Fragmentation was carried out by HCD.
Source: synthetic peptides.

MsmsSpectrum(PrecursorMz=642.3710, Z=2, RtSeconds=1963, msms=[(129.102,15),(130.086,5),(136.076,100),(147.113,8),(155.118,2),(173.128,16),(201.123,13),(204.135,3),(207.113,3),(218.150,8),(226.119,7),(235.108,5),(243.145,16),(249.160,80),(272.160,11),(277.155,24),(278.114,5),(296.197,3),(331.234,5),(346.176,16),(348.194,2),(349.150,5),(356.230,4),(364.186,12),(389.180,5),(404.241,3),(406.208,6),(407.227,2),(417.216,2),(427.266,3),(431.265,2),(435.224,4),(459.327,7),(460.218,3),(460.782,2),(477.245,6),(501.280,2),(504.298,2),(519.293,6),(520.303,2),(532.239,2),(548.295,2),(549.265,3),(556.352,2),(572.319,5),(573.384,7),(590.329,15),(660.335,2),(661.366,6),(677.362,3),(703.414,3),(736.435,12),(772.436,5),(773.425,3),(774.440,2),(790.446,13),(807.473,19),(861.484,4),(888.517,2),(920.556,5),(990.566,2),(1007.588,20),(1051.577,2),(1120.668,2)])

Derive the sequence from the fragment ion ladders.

The precursor's neutral mass is 1282.727 Da, given m/z 642.3710 and charge 2+.

With water plus a proton (19.018) as the starting point, the y ladder from the C-terminus reads:
y1 147.113: +128.095 = K
y2 218.150: +71.037 = A
y3 331.234: +113.084 = L/I
y4 459.327: +128.093 = K
y6 736.435: +277.108 = a gap that fits N + Y (order open)
y7 807.473: +71.038 = A
y8 920.556: +113.083 = L/I
y9 1007.588: +87.032 = S
y10 1120.668: +113.080 = L/I
Last y -> MH+ (whole peptide): 163.07 = Y

The b ions, taken from the N-terminus, build up from a proton (1.007):
b2 277.155: +276.148 = a gap that fits L/I + Y (order open)
b3 364.186: +87.031 = S

Combined: YLSLA<gap 277.108>KLAK. These steps give only the mass of each gap. L stands for leucine or isoleucine, which have the same mass.

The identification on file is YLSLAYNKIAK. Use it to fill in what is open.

YN accounts for the 277.108 gap (calc. 277.106).
Calculated mass 1282.729 Da; observed 1282.727 Da.

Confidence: very high, 99%
Interpreted peaks:
136.08,imm. Y
249.16,a2
277.16,b2
1007.59,y9
807.47,y7
346.18,b3-H2O
243.15,internal NK
129.10,y1-H2O
790.45,y7-NH3
201.12,y2-NH3
736.44,y6
364.19,b3
272.16,internal SLA
218.15,y2
147.11,y1
459.33,y4
477.25,internal AYNK
406.21,internal YNK
519.29,internal YNKI
349.15,internal AYN
920.56,y8
278.11,internal YN
331.23,y3
130.09,y1-NH3
235.11,internal AY
435.22,internal SLAY
356.23,internal NKI
207.11,internal AY-CO
404.24,y7++
427.27,internal NKIA
504.30,y9++
460.78,y8++
990.57,y9-NH3
1120.67,y10
348.19,internal LAY